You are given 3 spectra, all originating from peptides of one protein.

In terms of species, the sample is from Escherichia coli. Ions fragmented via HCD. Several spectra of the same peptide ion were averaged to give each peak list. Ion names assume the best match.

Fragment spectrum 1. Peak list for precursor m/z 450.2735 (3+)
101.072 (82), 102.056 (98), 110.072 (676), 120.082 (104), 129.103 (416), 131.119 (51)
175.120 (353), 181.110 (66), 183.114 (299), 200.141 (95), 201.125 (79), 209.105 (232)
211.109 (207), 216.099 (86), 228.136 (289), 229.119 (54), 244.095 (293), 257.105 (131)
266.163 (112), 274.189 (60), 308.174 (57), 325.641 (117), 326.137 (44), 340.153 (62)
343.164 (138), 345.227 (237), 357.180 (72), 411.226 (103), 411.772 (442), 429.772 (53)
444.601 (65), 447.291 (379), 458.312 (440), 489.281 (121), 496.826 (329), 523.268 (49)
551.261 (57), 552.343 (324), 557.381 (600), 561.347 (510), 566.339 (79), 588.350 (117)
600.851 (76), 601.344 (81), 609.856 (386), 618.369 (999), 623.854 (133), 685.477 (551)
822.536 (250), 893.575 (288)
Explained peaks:
imm. E	102.056
imm. H	110.072
y1	175.120
int(AH-CO)	181.110
a2	200.141
int(EV-CO)	201.125
int(AH)	209.105
b2-NH3	211.109
int(NE-CO)	216.099
b2	228.136
int(EV)	229.119
int(NE)	244.095
int(HK)	266.163
y2	274.189
int(VAH)	308.174
b3-NH3	340.153
int(NEV)	343.164
y3	345.227
b3	357.180
y7²⁺	411.772
parent-NH3³⁺	444.601
y8²⁺	447.291
y4	458.312
y9²⁺	496.826
y10-H2O²⁺	552.343
y5	557.381
y10²⁺	561.347
y11-NH3²⁺	609.856
y11²⁺	618.369
y6	685.477
y7	822.536
y8	893.575
Matches:
- LNEVAHKVIAVR (prob. 99%)

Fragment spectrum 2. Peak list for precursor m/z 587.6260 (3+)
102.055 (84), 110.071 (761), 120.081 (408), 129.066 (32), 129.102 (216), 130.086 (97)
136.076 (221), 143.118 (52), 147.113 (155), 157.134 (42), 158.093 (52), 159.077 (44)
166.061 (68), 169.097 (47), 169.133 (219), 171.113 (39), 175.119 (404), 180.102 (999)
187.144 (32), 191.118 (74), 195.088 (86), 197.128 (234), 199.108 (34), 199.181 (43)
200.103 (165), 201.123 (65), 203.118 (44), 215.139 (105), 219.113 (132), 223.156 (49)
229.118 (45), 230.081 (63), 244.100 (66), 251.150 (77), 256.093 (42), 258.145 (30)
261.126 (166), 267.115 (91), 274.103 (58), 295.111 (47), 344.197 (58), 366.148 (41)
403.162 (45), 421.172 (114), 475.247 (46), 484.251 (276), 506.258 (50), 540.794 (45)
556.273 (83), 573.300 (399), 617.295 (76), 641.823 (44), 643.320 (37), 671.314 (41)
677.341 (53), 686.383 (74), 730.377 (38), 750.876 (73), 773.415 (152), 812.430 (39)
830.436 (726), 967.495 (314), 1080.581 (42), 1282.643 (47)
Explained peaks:
imm. E	102.055
imm. H	110.071
imm. F	120.081
y1-NH3	158.093
int(AS)	159.077
int(PA)	169.097
y1	175.119
int(FA-CO)	191.118
int(HG)	195.088
b2-CH4SO	197.128
int(SL)	201.123
int(FA)	219.113
int(IH-CO)	223.156
int(DI)	229.118
int(IH)	251.150
int(ASD-H2O)	256.093
int(GSL)	258.145
b2	261.126
int(M(ox)F-CO)	267.115
int(ASD)	274.103
int(M(ox)F)	295.111
b3-CH4SO	344.197
int(M(ox)FA)	366.148
int(FASD)	421.172
y9-H2O²⁺	475.247
y9²⁺	484.251
y10²⁺	540.794
y5-NH3	556.273
y5	573.300
b6-CH4SO	617.295
y12²⁺	641.823
b12²⁺	643.320
y13²⁺	677.341
y6	686.383
b7-CH4SO	730.377
y14²⁺	750.876
y7	773.415
y8-H2O	812.430
y8	830.436
y9	967.495
y10	1080.581
y12	1282.643
Matches:
- LM(ox)FASDIHGSLPATER (prob. 99%)

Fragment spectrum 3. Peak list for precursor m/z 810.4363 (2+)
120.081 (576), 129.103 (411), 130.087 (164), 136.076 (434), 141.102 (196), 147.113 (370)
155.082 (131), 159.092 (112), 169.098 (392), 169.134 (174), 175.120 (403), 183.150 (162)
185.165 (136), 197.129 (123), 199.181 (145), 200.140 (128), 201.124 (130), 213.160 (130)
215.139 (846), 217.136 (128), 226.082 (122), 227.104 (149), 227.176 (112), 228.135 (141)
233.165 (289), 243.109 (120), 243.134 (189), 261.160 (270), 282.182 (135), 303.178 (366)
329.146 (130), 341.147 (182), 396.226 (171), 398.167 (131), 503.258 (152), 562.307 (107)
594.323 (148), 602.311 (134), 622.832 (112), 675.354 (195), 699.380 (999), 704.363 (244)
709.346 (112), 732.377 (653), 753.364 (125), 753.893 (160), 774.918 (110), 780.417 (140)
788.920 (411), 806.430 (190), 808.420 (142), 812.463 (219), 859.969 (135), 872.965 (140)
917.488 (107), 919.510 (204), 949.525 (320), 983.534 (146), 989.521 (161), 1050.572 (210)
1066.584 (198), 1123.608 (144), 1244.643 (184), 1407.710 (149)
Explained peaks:
imm. Y	136.076
y1	175.120
a2	185.165
b2	213.160
y2	303.178
int(AEQ)	329.146
y4	503.258
y10²⁺	594.323
y11²⁺	622.832
y6	699.380
y12²⁺	704.363
y13²⁺	753.893
a7	780.417
b7	808.420
y7	812.463
y8	949.525
y9	1050.572
y11	1244.643
y12	1407.710
Matches:
- LVYGHTHLPVAEQR (prob. 99%)

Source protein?
Phosphodiesterase YfcE (yfcE, P67095).

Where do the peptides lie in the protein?
LMFASDIHGSLPATER (4-19), LNEVAHKVIAVR (60-71), LVYGHTHLPVAEQR (123-136).

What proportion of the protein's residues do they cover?
Coverage: 42 of 184 residues, 23%.